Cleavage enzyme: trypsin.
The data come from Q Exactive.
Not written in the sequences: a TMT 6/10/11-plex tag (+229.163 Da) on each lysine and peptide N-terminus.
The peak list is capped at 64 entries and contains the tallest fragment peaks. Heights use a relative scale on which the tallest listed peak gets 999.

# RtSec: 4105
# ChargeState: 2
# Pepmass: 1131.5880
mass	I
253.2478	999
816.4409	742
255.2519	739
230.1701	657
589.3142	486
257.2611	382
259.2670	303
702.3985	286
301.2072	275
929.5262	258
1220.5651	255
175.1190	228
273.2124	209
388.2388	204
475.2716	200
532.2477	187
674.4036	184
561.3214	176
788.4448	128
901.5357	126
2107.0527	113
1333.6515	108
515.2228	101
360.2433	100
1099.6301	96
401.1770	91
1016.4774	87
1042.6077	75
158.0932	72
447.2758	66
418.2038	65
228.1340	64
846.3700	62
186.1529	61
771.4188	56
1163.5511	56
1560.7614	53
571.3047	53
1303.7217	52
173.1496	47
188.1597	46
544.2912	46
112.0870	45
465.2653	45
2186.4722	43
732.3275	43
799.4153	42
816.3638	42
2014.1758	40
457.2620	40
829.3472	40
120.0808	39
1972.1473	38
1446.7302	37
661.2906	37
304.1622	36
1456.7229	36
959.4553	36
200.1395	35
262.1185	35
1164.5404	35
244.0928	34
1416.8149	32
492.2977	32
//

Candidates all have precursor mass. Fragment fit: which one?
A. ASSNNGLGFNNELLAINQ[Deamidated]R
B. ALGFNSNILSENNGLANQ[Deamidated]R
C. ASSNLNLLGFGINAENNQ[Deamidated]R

Pick C, ASSNLNLLGFGINAENNQ[Deamidated]R.

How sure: firm, 98%
Peak assignments: y1 +R = 175.12, y2 +Q[Deamidated] = 304.16, y3 +N = 418.20, y4 +N = 532.25, y5 +E = 661.29, y6 +A = 732.33, y7 +N = 846.37, y8 +I = 959.46, y9 +G = 1016.48, y10 +F = 1163.55, y11 +G = 1220.57, y12 +L = 1333.65, y13 +L = 1446.73, b1 +A = 301.21, b2 +S = 388.24, b3 +S = 475.27, b4 +N = 589.31, b5 +L = 702.40, b6 +N = 816.44, b7 +L = 929.53, b8 +L = 1042.61, b9 +G = 1099.63, b11 +FG = 1303.72, b12 +I = 1416.81, y1-NH3 = 158.09, y3-NH3 = 401.18, y4-NH3 = 515.22, y7-NH3 = 829.35, b3-H2O = 457.26, b4-H2O = 571.30, b6-NH3 = 799.42, a1 = 273.21, a2 = 360.24, a3 = 447.28, a4 = 561.32, a5 = 674.40, a6 = 788.44, a7 = 901.54, internal-NL-CO = 200.14, internal-NL = 228.13, internal-EN = 244.09, internal-GFG = 262.12, imm. R-NH3 = 112.09, imm. F = 120.08, intact tag = 230.17